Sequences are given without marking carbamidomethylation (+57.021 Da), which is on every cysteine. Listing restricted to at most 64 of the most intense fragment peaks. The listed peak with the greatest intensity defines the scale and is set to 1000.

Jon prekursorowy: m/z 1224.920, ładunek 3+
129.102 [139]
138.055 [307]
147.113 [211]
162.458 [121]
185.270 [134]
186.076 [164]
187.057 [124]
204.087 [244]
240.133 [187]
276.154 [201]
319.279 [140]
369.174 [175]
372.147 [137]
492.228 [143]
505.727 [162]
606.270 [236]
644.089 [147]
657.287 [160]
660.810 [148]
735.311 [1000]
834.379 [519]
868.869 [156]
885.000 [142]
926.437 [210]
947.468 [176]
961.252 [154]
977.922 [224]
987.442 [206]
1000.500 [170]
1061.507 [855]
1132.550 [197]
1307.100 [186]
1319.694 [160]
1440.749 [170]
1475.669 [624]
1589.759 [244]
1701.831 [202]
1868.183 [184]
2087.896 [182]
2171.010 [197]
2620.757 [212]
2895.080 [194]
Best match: QKQMGQEIGNELDEQNEIIDDLANLVENTDEK 90%
Mods: none
Molecular formula: C151H246N42O62S
Intensity explained: 54%
Bond coverage: 12 of 31
From protein: Syntaxin-8 (STX8, Q9UNK0)
Protein positions: 165-196
Measured neutral mass: 3671.738 Da
Annotated peaks:
| m/z | ion |
|---|---|
| 147.113 | y1 |
| 276.154 | y2 |
| 492.228 | y4 |
| 606.270 | y5 |
| 735.311 | y6 |
| 834.379 | y7 |
| 947.468 | y8 |
| 1061.507 | y9 |
| 1132.550 | y10 |
| 1475.669 | y13 |
| 1701.831 | y15 |
| 1000.500 | b9 |
| 129.102 | y1-H2O |
| 240.133 | b2-NH3 |
| 926.437 | b8-NH3 |
| 977.922 | b17-NH3(2+) |

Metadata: The sample was taken from Homo sapiens. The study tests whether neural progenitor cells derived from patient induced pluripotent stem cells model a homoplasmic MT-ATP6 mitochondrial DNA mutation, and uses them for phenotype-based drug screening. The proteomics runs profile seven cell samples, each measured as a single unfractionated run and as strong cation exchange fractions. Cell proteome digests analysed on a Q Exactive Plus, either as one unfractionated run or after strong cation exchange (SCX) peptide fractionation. Experimental condition: method: strong cation exchange fractionation; extract: strong cation exchange peptide fraction; fraction: SCX fraction 4. The protein sample was treated with trypsin for digestion. The fragments were produced by HCD.